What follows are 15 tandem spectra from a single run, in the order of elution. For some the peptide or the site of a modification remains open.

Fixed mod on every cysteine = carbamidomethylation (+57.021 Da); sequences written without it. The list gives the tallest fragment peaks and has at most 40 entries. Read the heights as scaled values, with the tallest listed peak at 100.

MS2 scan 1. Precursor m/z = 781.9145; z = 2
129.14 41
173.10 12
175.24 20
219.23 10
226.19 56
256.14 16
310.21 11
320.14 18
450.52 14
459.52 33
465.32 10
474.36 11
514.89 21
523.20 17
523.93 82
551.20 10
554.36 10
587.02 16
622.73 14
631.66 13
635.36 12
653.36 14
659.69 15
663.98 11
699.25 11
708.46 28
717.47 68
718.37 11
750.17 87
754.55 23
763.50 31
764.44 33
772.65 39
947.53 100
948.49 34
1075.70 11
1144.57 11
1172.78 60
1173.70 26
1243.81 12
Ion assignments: 175.24: y(1) +R | 947.53: y(9) | 474.36: y(9)^2+ | 1075.70: y(10) +K | 1172.78: y(11) +P | 587.02: y(11)^2+ | 1243.81: y(12) +A | 622.73: y(12)^2+ | 173.10: b(2) +TA | 320.14: b(3) +M[Oxidation] | 465.32: y(9)-H2O^2+ | 772.65: prec-H2O^2+ | 948.49: y(9) M+1 | 1173.70: y(11) M+1
Call: TAM[Oxidation]APKPATTTTVTR
Certainty: 0.90
Competing matches: n/a
Theoretical neutral mass: 1561.8134 Da; Mass error: +0.7 ppm; Intensity explained: 36%

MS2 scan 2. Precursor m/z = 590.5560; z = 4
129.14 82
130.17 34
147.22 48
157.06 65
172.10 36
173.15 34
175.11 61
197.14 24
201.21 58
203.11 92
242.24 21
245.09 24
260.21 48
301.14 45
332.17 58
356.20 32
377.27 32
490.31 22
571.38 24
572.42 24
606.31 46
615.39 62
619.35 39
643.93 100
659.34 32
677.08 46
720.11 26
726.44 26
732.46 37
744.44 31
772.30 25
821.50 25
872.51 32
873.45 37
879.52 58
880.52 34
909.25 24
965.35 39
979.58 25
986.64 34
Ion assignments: 147.22: y(1) +K | 260.21: y(2) +I | 615.39: y(5) +PEE | 744.44: y(6) +E | 872.51: y(7) +K | 606.31: y(16)^3+ | 965.35: y(17)^2+ +L | 643.93: y(17)^3+ | 677.08: y(18)^3+ +V | 720.11: y(19)^3+ +E | 203.11: b(2) +SD | 332.17: b(3) +E | 129.14: y(1)-H2O | 242.24: y(2)-H2O | 726.44: y(6)-H2O | 175.11: a(2) | 571.38: y(15)-H2O^3+ or y(15)-NH3^3+
Call: SDEVLSDRVNASTLKEPEEIK
Certainty: 0.90
Competing matches: n/a
Theoretical neutral mass: 2358.1914 Da; Mass error: +1.5 ppm; Intensity explained: 51%

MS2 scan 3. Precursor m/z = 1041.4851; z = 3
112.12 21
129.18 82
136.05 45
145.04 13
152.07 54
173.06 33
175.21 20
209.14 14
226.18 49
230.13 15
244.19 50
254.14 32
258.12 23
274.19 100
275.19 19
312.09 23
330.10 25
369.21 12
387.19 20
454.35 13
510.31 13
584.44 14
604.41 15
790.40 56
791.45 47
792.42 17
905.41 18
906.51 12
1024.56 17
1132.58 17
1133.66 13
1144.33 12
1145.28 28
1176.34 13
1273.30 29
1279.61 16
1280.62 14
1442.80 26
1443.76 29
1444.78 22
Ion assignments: 175.21: y(1) +R | 274.19: y(2) +V | 604.41: y(5) +QSD | 790.40: y(7) +GE | 905.41: y(8) +D | 1132.58: y(10) +NL | 1279.61: y(11) +F | 1442.80: y(12) +Y | 1176.34: y(20)^2+ | 173.06: b(2) +AT | 387.19: b(4) +VD | 258.12: b(5)^2+ +K | 254.14: b(3)-H2O | 369.21: b(4)-H2O | 145.04: a(2) | 244.19: a(3) | 584.44: a(6) | 136.05: Y immonium | 906.51: y(8) M+1 | 1133.66: y(10) M+1 | 1280.62: y(11) M+1 | 1443.76: y(12) M+1
Call: ATVDKPCPVNM[Oxidation]TNHVYFNLDGEQSDVR
Certainty: 0.99
Competing matches: n/a
Theoretical neutral mass: 3121.4233 Da; Mass error: +3.2 ppm; Intensity explained: 54%

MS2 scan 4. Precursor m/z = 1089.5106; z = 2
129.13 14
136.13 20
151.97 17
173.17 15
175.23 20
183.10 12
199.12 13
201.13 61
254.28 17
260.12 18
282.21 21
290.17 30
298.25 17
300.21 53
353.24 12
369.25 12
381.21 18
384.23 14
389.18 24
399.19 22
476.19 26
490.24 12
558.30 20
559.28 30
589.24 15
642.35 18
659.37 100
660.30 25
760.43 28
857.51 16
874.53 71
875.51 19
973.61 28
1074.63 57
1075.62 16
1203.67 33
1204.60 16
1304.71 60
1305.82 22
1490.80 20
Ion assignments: 175.23: y(1) +R | 659.37: y(6) | 760.43: y(7) +T | 874.53: y(8) +N | 973.61: y(9) +V | 1074.63: y(10) +T | 1203.67: y(11) +E | 1304.71: y(12) +T | 1490.80: y(13) +W | 201.13: b(2) +EA | 300.21: b(3) +V | 399.19: b(4) +V | 559.28: b(5) +C | 642.35: y(6)-NH3 | 857.51: y(8)-NH3 | 183.10: b(2)-H2O | 282.21: b(3)-H2O | 381.21: b(4)-H2O | 173.17: a(2) | 660.30: y(6) M+1 | 875.51: y(8) M+1 | 1075.62: y(10) M+1 | 1204.60: y(11) M+1 | 1305.82: y(12) M+1
Call: EAVVCEWTETVNTPSAQTR
Certainty: 0.99
Competing matches: n/a
Theoretical neutral mass: 2177.0059 Da; Mass error: +0.3 ppm; Intensity explained: 74%

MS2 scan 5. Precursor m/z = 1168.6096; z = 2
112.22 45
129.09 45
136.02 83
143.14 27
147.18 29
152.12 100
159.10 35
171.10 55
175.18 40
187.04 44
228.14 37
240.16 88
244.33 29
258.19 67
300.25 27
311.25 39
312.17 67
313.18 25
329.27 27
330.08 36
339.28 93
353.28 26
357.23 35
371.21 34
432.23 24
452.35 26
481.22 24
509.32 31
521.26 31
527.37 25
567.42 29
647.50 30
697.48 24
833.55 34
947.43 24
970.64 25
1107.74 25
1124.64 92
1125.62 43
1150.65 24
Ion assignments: 147.18: y(1) +K | 432.23: y(4) +ATL | 647.50: y(6) +NT | 833.55: y(8) +AD | 970.64: y(9) +H | 1124.64: y(11) +PG | 171.10: b(2) +AV | 258.19: b(3) +S | 357.23: b(4) +V | 697.48: b(7) +LNL | 129.09: y(1)-H2O | 240.16: b(3)-H2O | 339.28: b(4)-H2O | 452.35: b(5)-H2O | 567.42: b(6)-NH3 | 143.14: a(2) | 329.27: a(4) | 1125.62: y(11) M+1
Call: AVSVLNLGTIDEPGHADNTATLK
Certainty: 0.90
Competing matches: n/a
Theoretical neutral mass: 2335.2020 Da; Mass error: +1.2 ppm; Intensity explained: 48%

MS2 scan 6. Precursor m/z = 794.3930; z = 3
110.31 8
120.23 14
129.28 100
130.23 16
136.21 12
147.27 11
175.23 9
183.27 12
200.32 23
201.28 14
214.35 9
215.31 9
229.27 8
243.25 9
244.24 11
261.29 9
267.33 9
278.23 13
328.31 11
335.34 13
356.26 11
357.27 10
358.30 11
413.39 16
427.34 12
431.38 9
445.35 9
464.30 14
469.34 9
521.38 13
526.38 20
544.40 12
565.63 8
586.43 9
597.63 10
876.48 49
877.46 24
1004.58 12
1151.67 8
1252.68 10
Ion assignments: 147.27: y(1) +K | 278.23: y(2) +M | 335.34: y(3) +G | 521.38: y(4) +W | 876.48: y(7) +PEE | 1004.58: y(8) +K | 1151.67: y(9) +F | 1252.68: y(10) +T | 200.32: b(2) +AK | 328.31: b(3) +Q | 565.63: b(10)^2+ | 129.28: y(1)-H2O | 183.27: b(2)-NH3 | 261.29: y(4)^2+ or y(2)-NH3 | 120.23: F immonium | 877.46: y(7) M+1
Call: AKQDLEMEALTFKPEEWGMK
Certainty: 0.99
Competing matches: n/a
Theoretical neutral mass: 2380.1443 Da; Mass error: +5.4 ppm; Intensity explained: 55%

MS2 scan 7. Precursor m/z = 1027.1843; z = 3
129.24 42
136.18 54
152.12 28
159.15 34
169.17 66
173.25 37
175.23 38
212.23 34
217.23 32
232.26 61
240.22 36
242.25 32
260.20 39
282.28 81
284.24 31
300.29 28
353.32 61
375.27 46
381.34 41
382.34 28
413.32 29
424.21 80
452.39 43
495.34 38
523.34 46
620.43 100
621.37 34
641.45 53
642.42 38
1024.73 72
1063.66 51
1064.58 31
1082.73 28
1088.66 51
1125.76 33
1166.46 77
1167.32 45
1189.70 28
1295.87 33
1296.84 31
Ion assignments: 175.23: y(1) +R | 620.43: y(5) | 1063.66: y(9) | 1166.46: y(22)^2+ | 173.25: b(2) +AT | 212.23: b(3)-H2O | 621.37: y(5) M+1 | 1064.58: y(9) M+1
Call: ATGTSEMAPALVAAFGGKENITNLDACITR
Certainty: 0.60
Competing matches: n/a

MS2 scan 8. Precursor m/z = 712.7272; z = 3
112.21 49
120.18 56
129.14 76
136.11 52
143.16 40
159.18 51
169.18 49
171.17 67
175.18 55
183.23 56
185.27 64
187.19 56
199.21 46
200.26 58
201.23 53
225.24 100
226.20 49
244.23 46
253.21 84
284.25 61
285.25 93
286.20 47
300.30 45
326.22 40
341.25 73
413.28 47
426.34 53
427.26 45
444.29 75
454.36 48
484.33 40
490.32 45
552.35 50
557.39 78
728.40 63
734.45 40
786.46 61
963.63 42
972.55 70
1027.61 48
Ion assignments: 175.18: y(1) +R | 444.29: y(4) +PTA | 557.39: y(5) +I | 786.46: y(7) +ND | 972.55: y(9) +SV | 171.17: b(2) +GL | 285.25: b(3) +N | 143.16: a(2)
Call: GLNIPQDISLISVNDIPTAR
Certainty: 0.90
Competing matches: n/a
Theoretical neutral mass: 2135.1586 Da; Mass error: +0.5 ppm; Intensity explained: 24%

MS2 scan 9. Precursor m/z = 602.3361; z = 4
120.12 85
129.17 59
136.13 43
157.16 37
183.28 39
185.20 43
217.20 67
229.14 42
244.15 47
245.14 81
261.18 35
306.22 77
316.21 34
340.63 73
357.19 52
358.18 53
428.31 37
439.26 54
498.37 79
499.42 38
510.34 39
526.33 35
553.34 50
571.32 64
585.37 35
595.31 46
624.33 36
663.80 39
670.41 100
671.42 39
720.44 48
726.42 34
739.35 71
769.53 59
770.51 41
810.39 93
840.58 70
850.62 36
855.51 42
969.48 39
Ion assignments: 510.34: y(4) | 969.48: y(19)^2+ | 357.19: b(3) +RAE | 571.32: b(5) +IT | 553.34: b(5)-H2O | 129.17: a(1) or y(1)-H2O | 670.41: b(6) or y(13)^2+ | 769.53: y(7) or b(7) | 840.58: y(8) or b(8)
Call: RAEITVVAINELADAAGMAHLLK
Certainty: 0.90
Competing matches: n/a
Theoretical neutral mass: 2405.3101 Da; Mass error: +2.2 ppm; Intensity explained: 25%

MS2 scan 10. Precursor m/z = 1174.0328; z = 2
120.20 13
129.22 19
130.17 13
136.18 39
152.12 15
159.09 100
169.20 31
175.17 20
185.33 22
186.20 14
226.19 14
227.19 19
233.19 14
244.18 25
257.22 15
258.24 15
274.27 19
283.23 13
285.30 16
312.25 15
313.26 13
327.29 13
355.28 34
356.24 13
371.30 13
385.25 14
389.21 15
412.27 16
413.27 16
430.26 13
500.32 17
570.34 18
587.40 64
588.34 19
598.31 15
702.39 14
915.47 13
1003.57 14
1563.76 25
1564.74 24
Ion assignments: 175.17: y(1) +R | 274.27: y(2) +V | 500.32: y(4) +PE | 587.40: y(5) +S | 702.39: y(6) +D | 915.47: y(8) +NV | 1563.76: y(13) | 244.18: b(2) +WG | 430.26: b(3) +W | 598.31: b(5) +PA | 257.22: y(2)-NH3 | 385.25: y(3)-H2O | 226.19: b(2)-H2O | 412.27: b(3)-H2O | 570.34: a(5) or y(5)-NH3 | 136.18: Y immonium | 588.34: y(5) M+1 | 1564.74: y(13) M+1
Call: WGWPAWPEMYQNVDSPEVR
Certainty: 0.99
Competing matches: n/a
Theoretical neutral mass: 2346.0528 Da; Mass error: -0.7 ppm; Intensity explained: 46%

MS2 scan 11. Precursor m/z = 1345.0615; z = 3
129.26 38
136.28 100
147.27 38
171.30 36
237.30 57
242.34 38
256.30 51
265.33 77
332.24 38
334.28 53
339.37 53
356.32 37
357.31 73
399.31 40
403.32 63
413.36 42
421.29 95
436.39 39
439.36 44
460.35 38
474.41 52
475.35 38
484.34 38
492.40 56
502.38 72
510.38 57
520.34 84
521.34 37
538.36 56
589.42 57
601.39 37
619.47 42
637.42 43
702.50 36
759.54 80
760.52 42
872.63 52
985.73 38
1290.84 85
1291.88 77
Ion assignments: 147.27: y(1) +K | 460.35: y(4) +EAL | 589.42: y(5) +E | 702.50: y(6) +I | 759.54: y(7) +G | 872.63: y(8) +I | 985.73: y(9) +L | 1290.84: y(12) +PAH | 265.33: b(2) +YT | 439.36: b(4) +SS | 538.36: b(5) +V | 637.42: b(6) +V | 334.28: b(3)-H2O | 421.29: b(4)-H2O | 520.34: b(5)-H2O | 237.30: a(2) | 136.28: Y immonium | 521.34: b(5)-H2O M+1 | 760.52: y(7) M+1 | 1291.88: y(12) M+1
Call: YTSSVVIDESVIQGIKDAASFAPLHNPAHLIGIEEALK
Certainty: 0.90
Competing matches: n/a
Theoretical neutral mass: 4032.1208 Da; Mass error: +10.4 ppm; Intensity explained: 56%

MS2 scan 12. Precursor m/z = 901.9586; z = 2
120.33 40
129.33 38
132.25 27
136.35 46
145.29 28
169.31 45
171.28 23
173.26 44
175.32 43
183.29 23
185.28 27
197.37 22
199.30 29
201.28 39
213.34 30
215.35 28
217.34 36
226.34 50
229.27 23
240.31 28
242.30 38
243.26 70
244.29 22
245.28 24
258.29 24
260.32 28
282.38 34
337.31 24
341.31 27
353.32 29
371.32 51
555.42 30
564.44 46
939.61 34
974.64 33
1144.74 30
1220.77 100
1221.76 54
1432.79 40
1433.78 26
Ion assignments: 175.32: y(1) +R | 564.44: y(4) +FLE | 939.61: y(7) +FLD | 1220.77: y(10) +PAI | 1432.79: y(12) +PD | 243.26: b(2) +NQ | 371.32: b(3) +Q | 353.32: b(3)-H2O | 215.35: a(2) | 120.33: F immonium | 1221.76: y(10) M+1 | 1433.78: y(12) M+1
Call: NQQPDPAIFLDFLER
Certainty: 0.90
Competing matches: n/a
Theoretical neutral mass: 1801.8999 Da; Mass error: +1.5 ppm; Intensity explained: 39%

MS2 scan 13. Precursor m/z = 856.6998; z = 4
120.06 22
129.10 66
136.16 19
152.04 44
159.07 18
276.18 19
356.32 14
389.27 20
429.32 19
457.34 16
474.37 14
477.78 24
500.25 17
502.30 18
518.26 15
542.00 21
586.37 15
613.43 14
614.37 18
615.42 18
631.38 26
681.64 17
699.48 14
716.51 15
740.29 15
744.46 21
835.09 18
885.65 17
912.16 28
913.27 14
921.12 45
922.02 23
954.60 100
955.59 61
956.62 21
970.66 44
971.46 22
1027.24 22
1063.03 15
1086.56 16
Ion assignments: 614.37: y(5) | 429.32: y(7)^2+ +QD | 954.60: y(8) +P | 477.78: y(8)^2+ | 542.00: y(9)^2+ +K | 615.42: y(10)^2+ +F | 586.37: y(16)^3+ | 276.18: b(3) +GSM | 835.09: b(15)^2+ | 885.65: b(16)^2+ +T | 921.12: b(17)^2+ +A | 970.66: b(18)^2+ +V | 1027.24: b(19)^2+ +L | 912.16: b(17)-H2O^2+ | 120.06: F immonium | 955.59: y(8) M+1
Call: GSMDAHEVNSLREEITAVLAAFKPQDQVVLR
Certainty: 0.90
Competing matches: n/a
Theoretical neutral mass: 3422.7616 Da; Mass error: +2.5 ppm; Intensity explained: 50%

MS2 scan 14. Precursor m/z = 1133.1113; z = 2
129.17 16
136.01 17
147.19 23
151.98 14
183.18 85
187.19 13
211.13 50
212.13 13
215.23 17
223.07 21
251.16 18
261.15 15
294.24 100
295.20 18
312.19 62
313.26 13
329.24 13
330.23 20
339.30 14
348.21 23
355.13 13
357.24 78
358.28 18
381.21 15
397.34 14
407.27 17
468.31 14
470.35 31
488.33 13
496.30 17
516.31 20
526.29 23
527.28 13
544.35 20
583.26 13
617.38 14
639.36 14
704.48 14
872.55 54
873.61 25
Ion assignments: 147.19: y(1) +K | 357.24: y(3) +PL | 470.35: y(4) +L | 617.38: y(5) +F | 704.48: y(6) +S | 872.55: y(8) +PA | 251.16: b(2) +SY | 348.21: b(3) +P | 129.17: y(1)-H2O | 339.30: y(3)-H2O | 330.23: b(3)-H2O | 544.35: b(5)-H2O | 223.07: a(2) | 136.01: Y immonium | 358.28: y(3) M+1 | 873.61: y(8) M+1
Call: SYPITIASGLFNEPASFLPLK
Certainty: 0.90
Competing matches: n/a
Theoretical neutral mass: 2264.2093 Da; Mass error: -0.5 ppm; Intensity explained: 40%

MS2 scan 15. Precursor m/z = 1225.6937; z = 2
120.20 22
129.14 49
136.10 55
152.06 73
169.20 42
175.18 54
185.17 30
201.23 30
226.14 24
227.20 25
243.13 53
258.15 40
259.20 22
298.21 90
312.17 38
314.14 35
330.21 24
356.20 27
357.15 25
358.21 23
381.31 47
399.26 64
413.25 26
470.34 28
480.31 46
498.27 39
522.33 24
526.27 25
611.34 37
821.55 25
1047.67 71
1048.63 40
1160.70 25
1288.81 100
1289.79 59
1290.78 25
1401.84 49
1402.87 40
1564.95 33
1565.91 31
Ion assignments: 175.18: y(1) +R | 522.33: y(4) +SFL | 821.55: y(7) +LSV | 1047.67: y(9) +PE | 1160.70: y(10) +L | 1288.81: y(12) +GA | 1401.84: y(13) +L | 1564.95: y(14) +Y | 1290.78: b(12) | 258.15: b(2)-H2O | 356.20: b(3)-NH3 | 120.20: F immonium | 136.10: Y immonium | 1048.63: y(9) M+1 | 1289.79: y(12) M+1 | 1402.87: y(13) M+1 | 1565.91: y(14) M+1
Call: KFPAETVLYLGALPELSVSFLR
Certainty: 0.90
Competing matches: n/a
Theoretical neutral mass: 2449.3621 Da; Mass error: +4.4 ppm; Intensity explained: 45%

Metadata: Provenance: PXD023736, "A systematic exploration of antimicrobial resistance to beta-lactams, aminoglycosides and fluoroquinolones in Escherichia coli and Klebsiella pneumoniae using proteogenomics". Sample source (organism): Escherichia coli. Digestion of the proteins employed trypsin. Recorded with HCD fragmentation (instrument: Orbitrap Fusion Lumos). Fragments were measured at unit resolution, so match them within 0.5 m/z.